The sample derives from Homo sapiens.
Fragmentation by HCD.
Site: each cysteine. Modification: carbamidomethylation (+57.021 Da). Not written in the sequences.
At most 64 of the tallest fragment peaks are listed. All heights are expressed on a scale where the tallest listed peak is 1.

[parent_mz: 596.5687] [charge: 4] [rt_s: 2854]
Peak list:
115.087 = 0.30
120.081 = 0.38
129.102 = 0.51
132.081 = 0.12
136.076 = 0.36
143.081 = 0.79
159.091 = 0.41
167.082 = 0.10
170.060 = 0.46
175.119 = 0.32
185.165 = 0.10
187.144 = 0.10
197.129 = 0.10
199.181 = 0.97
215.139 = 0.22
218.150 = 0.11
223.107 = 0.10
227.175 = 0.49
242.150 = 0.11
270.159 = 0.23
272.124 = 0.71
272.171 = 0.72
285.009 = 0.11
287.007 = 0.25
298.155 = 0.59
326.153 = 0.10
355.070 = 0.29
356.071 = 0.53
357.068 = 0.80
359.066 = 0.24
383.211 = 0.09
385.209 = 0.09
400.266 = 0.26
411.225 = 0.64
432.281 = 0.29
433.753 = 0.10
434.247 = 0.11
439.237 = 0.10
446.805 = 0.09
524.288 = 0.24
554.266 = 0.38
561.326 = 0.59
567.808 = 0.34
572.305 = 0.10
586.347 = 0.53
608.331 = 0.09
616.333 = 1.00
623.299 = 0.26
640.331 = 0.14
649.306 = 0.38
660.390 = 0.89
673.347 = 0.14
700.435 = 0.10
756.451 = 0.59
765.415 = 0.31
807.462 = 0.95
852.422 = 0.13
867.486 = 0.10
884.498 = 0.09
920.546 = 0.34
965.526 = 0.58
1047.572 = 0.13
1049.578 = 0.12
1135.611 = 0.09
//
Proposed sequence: [Acetyl]-KWKPPMIDNPSYQGIWKPR
Estimated probability: 0.90
Runners-up: none close
Modifications: acetylation on the N-terminus
Theoretical neutral mass: 2382.2307 Da
Precursor error: +6.3 ppm
Intensity explained: 31%
Bond coverage: 10 of 18
Protein: Calnexin (CANX, P27824)
Protein positions: 382-400
Precursor neutral mass: 2382.246 Da
Residues whose order the peaks leave open: K1-D8, G14-I15
Assignments:
ion	m/z
imm. Y	136.076
imm. W	159.091
y1	175.119
y2	272.171
int PPM	326.153
y3	400.266
y10^3	411.225
y7-17^2	434.247
int PPMI	439.237
y8^2	524.288
int PPMID	554.266
y9^2	567.808
y4	586.347
y10^2	616.333
y11^2	673.347
y6	756.451
y7-17	867.486
y7	884.498
y8	1047.572